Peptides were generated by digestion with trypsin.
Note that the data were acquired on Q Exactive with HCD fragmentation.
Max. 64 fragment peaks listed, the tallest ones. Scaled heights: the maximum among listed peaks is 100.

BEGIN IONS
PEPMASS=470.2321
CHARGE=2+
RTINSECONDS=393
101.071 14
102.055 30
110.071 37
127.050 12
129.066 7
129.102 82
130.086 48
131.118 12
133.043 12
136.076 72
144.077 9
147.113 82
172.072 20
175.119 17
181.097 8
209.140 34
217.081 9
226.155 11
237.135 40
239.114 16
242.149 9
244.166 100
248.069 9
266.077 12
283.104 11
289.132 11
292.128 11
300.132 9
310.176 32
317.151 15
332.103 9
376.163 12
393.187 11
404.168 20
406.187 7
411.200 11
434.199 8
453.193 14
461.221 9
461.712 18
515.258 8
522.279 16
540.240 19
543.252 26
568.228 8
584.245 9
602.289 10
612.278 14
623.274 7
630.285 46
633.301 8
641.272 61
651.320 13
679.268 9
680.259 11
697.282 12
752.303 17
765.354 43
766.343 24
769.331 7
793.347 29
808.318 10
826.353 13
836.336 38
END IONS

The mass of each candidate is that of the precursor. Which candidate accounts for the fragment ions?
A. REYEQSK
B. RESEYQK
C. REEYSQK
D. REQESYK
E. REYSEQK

Best fit: D
Number of matched b and y ions: 2 for A, 2 for B, 2 for C, 5 for D and 2 for E.

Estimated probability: 85%
Ion assignments: 101.07 is immonium Q, 102.06 is immonium E, 129.10 is y1-H2O, 130.09 is y1-NH3, 136.08 is immonium Y, 147.11 is y1, 310.18 is y2, 461.22 is prec-H2O++, 461.71 is prec-NH3++, 515.26 is a4, 543.25 is b4, 602.29 is a5, 612.28 is b5-H2O, 630.29 is b5, 765.35 is a6, 793.35 is b6
Likely co-fragmented peptide: NGQGNC(cam)YK [z=2] - 172.07 is b2, 300.13 is b3, 641.27 is y5, 769.33 is y6, 826.35 is y7